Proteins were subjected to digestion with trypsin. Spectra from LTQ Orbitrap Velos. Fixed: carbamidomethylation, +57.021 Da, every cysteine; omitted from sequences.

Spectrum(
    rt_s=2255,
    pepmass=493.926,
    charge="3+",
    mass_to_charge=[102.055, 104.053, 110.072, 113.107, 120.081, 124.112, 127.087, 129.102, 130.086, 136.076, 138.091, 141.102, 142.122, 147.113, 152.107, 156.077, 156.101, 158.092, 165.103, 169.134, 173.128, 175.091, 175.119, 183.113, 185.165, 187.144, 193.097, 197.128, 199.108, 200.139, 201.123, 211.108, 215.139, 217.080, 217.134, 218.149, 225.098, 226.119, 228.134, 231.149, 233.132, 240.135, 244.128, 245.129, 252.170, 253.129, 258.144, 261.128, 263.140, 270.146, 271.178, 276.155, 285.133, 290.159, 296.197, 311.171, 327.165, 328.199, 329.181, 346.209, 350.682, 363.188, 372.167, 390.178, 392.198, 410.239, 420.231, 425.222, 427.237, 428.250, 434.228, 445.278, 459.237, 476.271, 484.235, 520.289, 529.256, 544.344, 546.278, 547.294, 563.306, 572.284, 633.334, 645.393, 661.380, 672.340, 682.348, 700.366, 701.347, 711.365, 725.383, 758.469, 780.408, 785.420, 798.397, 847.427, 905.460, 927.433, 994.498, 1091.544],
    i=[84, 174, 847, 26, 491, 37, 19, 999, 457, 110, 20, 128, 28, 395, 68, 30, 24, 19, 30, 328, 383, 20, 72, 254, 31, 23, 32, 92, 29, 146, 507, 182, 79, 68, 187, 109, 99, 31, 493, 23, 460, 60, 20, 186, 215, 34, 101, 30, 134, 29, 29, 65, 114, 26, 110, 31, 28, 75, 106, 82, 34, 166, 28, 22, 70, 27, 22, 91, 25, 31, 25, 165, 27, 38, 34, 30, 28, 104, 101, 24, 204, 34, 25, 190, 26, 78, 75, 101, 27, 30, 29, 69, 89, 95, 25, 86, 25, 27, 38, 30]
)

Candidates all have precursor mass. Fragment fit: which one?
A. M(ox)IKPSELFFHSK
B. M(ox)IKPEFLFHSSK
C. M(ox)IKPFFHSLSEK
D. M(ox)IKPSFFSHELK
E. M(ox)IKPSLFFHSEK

Answer: C

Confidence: 0.99
Fragment matches:
m/z 147.113: y1 +K
m/z 276.155: y2 +E
m/z 363.188: y3 +S
m/z 476.271: y4 +L
m/z 563.306: y5 +S
m/z 700.366: y6 +H
m/z 350.682: y6^2
m/z 847.427: y7 +F
m/z 994.498: y8 +F
m/z 1091.544: y9 +P
m/z 546.278: y9^2
m/z 261.128: b2 +M(ox)I
m/z 633.334: b5 +KPF
m/z 780.408: b6 +F
m/z 459.237: b7^2 +H
m/z 129.102: y1-18
m/z 130.086: y1-17
m/z 258.144: y2-18
m/z 682.348: y6-18
m/z 197.128: b2-64
m/z 233.132: a2
m/z 372.167: int. FHS
m/z 392.198: int. PFF
m/z 520.289: int. KPFF
m/z 529.256: int. PFFH
m/z 102.055: imm(E)
m/z 104.053: imm(M)
m/z 110.072: imm(H)
m/z 120.081: imm(F)